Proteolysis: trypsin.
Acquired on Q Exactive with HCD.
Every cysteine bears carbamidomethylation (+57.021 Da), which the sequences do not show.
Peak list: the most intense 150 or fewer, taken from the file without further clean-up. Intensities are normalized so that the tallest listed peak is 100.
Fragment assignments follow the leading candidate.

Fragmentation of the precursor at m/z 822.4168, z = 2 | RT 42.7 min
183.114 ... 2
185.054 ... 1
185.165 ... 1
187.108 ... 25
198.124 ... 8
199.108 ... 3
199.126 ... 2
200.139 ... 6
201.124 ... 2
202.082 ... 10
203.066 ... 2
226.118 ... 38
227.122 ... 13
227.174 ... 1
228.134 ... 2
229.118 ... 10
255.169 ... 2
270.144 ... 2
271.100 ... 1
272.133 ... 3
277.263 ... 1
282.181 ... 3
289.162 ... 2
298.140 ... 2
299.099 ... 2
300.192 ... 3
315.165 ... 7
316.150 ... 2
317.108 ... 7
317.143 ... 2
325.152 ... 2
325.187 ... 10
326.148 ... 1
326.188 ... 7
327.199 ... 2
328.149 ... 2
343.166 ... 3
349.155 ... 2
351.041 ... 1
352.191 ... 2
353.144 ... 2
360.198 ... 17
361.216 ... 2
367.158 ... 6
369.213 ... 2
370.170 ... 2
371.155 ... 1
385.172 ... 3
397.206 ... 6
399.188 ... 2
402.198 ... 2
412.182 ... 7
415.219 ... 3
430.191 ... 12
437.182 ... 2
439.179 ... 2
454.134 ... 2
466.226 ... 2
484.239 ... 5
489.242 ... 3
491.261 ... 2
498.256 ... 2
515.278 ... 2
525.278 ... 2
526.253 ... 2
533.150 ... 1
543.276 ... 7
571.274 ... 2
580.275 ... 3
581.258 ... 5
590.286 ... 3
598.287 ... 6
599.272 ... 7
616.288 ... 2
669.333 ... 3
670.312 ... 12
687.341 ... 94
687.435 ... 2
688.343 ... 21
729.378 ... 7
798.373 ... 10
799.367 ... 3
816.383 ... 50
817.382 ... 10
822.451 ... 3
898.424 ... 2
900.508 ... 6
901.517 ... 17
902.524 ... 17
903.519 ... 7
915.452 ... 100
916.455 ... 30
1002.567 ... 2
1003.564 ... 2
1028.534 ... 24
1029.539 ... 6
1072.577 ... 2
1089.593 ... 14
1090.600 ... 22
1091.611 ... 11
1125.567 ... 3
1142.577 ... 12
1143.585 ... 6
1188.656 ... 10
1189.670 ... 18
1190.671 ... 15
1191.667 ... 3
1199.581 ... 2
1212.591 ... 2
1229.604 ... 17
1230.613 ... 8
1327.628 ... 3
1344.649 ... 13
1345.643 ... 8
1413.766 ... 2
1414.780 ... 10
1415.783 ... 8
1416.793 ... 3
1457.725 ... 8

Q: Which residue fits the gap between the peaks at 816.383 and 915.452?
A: Gap 99.069: valine (V), residue mass 99.068.

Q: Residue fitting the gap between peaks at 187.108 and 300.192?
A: The step is 113.084; leucine or isoleucine (L/I) has residue mass 113.084 and matches it.

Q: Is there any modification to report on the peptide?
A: Negative.

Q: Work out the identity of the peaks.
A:
m/z 289.162: y2
m/z 360.198: y3
m/z 489.242: y4
m/z 590.286: y5
m/z 687.341: y6
m/z 816.383: y7
m/z 915.452: y8
m/z 1028.534: y9
m/z 1142.577: y10
m/z 1229.604: y11
m/z 1344.649: y12
m/z 1457.725: y13
m/z 187.108: b2
m/z 300.192: b3
m/z 415.219: b4
m/z 616.288: b6
m/z 729.378: b7
m/z 272.133: y2-17
m/z 669.333: y6-18
m/z 670.312: y6-17
m/z 798.373: y7-18
m/z 898.424: y8-17
m/z 1212.591: y11-17
m/z 282.181: b3-18
m/z 397.206: b4-18
m/z 484.239: b5-18
m/z 598.287: b6-18
m/z 599.272: b6-17
m/z 185.054: DS-18 internal
m/z 199.108: PT internal
m/z 200.139: NI-28 internal
m/z 201.124: LD-28 internal
m/z 202.082: SN internal
m/z 203.066: DS internal
m/z 228.134: NI internal
m/z 229.118: LD internal
m/z 298.140: LDS-18 internal
m/z 299.099: DSN-18 internal
m/z 315.165: SNI internal
m/z 316.150: LDS internal
m/z 317.108: DSN internal
m/z 328.149: EPT internal
m/z 399.188: PTEA internal
m/z 430.191: LDSN internal
m/z 688.343: y6 M+1
m/z 817.382: y7 M+1
m/z 916.455: y8 M+1
m/z 1029.539: y9 M+1
m/z 1143.585: y10 M+1
m/z 1230.613: y11 M+1
m/z 1345.643: y12 M+1

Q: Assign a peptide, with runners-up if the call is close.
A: SVLDSNIVEPTEANR, 99%

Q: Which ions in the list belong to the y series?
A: y2, y3, y4, y5, y6, y7, y8, y9, y10, y11, y12 and y13.